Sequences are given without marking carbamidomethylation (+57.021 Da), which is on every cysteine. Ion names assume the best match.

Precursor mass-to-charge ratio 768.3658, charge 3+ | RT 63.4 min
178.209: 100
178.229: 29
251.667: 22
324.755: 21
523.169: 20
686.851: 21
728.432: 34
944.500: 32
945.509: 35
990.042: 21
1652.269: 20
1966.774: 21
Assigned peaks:
728.432  y7
944.500  y9 +DT
945.509  y9 isotope
Call: LDQEEK[GG]NCDIDTPLGNLSK [60%]; alternatively something else [40%]
Precursor neutral mass: 2302.076 Da

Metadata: Source organism: Homo sapiens. The sample: strain: HEK293T; material: cells; genotype: mysterin RING finger and ATPase mutant (H4014N/K2426A/K2775A) overexpression; extract: K-ε-GG ubiquitin remnant peptide enrichment. Protease: trypsin. Fragment spectra were generated by HCD and measured on Orbitrap Fusion Lumos.